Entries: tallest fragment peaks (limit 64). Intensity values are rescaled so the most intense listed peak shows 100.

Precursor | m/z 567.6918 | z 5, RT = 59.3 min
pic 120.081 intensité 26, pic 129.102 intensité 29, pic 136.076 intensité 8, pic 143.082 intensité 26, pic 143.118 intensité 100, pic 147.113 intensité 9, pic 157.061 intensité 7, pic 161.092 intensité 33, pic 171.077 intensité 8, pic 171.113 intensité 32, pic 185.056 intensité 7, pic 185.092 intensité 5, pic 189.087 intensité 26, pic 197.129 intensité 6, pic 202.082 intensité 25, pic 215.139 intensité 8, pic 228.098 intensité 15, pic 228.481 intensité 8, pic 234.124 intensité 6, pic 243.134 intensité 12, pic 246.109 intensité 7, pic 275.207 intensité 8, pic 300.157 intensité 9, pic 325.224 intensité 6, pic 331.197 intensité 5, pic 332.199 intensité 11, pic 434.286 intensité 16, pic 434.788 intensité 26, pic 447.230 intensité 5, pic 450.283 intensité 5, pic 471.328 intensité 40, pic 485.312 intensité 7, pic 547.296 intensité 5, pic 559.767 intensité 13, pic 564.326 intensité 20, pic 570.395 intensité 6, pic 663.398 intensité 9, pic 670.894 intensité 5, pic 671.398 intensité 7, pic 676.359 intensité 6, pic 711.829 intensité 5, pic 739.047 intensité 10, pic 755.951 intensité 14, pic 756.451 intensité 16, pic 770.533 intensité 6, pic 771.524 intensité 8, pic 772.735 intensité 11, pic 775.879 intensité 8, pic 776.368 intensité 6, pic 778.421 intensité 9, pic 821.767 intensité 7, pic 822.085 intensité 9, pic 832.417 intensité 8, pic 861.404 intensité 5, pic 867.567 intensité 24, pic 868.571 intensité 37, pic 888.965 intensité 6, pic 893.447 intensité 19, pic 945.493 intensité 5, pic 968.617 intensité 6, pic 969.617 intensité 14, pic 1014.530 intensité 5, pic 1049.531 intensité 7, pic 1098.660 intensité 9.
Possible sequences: {"GLSNFTSTHLLLKEDEGVDDVNFRK": "99%"}
Calculated monoisotopic mass: 2833.4246 Da | Explained intensity: 41% | Bond coverage: 17 of 24 | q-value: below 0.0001 | Source protein: Methyl-CpG-binding domain protein 4 (MBD4, O95243) | Taxon: Homo sapiens | Neutral mass: 2833.423 Da
Fragment annotation: imm(F) = 120.081 | y1-H2O = 129.102 | a2 = 143.118 | y1 = 147.113 | b2 = 171.113 | y5 2+ = 332.199 | y7 2+ = 447.230 | y3 = 450.283 | y4-NH3 = 547.296 | y4 = 564.326 | y5 = 663.398 | y17 3+ = 676.359 | y12 2+ = 711.829 | y19 3+ = 739.047 | y20 3+ = 772.735 | y13 2+ = 775.879 | y6 = 778.421 | y21 3+ = 821.767 | y14 2+ = 832.417 | y15 2+ = 888.965 | y7 = 893.447 | y16 2+ = 945.493 | y9 = 1049.531
Further peaks fit a co-eluting peptide: STGLELETPSLVPVKK [z=3] - b2 = 189.087 | b3 = 246.109 | y2 = 275.207 | y4 = 471.328 | y5 = 570.395 | y8 = 867.567 | y9 = 968.617

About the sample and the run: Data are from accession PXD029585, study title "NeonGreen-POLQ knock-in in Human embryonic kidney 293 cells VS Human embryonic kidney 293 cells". The sample under study is from Homo sapiens. Conditions of this sample: strain: HEK-293T; material: nuclear extract; extract: mNeonGreen-Trap immunoprecipitation. The protease used was trypsin. Run on Orbitrap Exploris 480, fragmented with HCD.